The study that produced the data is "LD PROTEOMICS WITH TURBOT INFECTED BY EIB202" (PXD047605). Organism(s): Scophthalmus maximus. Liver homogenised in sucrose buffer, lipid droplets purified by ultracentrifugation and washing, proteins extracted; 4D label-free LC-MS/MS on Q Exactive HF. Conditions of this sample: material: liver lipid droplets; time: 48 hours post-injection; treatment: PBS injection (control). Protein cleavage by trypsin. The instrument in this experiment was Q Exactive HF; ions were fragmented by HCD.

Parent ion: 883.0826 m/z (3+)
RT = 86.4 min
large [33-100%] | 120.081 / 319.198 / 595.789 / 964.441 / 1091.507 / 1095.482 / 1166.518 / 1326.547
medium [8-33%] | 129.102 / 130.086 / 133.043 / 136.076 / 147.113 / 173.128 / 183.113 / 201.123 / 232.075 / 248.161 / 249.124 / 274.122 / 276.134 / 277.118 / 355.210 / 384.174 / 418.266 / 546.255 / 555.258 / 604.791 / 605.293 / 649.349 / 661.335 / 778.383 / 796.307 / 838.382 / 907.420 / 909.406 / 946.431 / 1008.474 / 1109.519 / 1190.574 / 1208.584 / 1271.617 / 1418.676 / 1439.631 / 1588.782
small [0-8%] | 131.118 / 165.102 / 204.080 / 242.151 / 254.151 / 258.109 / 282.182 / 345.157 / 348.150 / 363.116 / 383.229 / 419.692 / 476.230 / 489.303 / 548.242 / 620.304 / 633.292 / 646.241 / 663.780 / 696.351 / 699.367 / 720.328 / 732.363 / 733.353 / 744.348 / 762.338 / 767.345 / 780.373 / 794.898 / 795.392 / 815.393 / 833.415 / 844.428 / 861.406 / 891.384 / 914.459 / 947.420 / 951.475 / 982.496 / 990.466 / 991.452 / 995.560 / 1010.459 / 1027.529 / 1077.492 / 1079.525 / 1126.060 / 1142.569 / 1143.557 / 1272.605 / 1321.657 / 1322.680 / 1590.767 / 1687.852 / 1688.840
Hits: {"FEAGEDFLVTVLC(+57.02)AMGEEC(+57.02)AVATK": "90%"}
Modifications: carbamidomethylation on C13 and carbamidomethylation on C19
Theoretical neutral mass: 2646.2016 Da
Mass error: +9.2 ppm
Cleavages seen: 17 of 23
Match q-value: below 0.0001
Observed mass: 2646.226 Da
Stretches of unproven order: F1-E2, A3-F7, E18-C19
Matched peaks: 120.081 = immonium F, 129.102 = y1-H2O, 130.086 = y1-NH3, 133.043 = immonium C(cam), 147.113 = y1, 201.123 = y4-NH3^2+, 204.080 = internal-C(+57.02)A-CO, 232.075 = internal-C(+57.02)A, 242.151 = internal-AVA, 248.161 = y2, 249.124 = a2, 258.109 = internal-EAG, 274.122 = internal-LC(+57.02), 277.118 = b2, 319.198 = y3, 345.157 = internal-LC(+57.02)A, 363.116 = internal-C(+57.02)AM, 418.266 = y4, 489.303 = y5, 548.242 = y10^2+, 663.780 = y12^2+, 720.328 = y13^2+, 778.383 = y7, 796.307 = b7, 861.406 = y16-NH3^2+, 891.384 = b8-H2O, 907.420 = y8, 909.406 = b8, 946.431 = y9-H2O, 947.420 = y9-NH3, 964.441 = y9, 990.466 = b9-H2O, 1008.474 = b9, 1091.507 = b10-H2O, 1095.482 = y10, 1109.519 = b10, 1166.518 = y11, 1190.574 = b11-H2O, 1208.584 = b11, 1321.657 = b12, 1326.547 = y12, 1439.631 = y13
Apparently also in the isolation window: FQSSAVM(+15.99)ALQEASEAYLVGLFEDTNLC(+57.02)AIHAK, 4+, precursor 883.18. Ions: 276.134 = b2, 355.210 = y3, 620.304 = b6, 838.382 = b8, 1027.529 = y9, 1079.525 = b10, 1142.569 = y10, 1418.676 = y12, 1588.782 = y14, 1687.852 = y15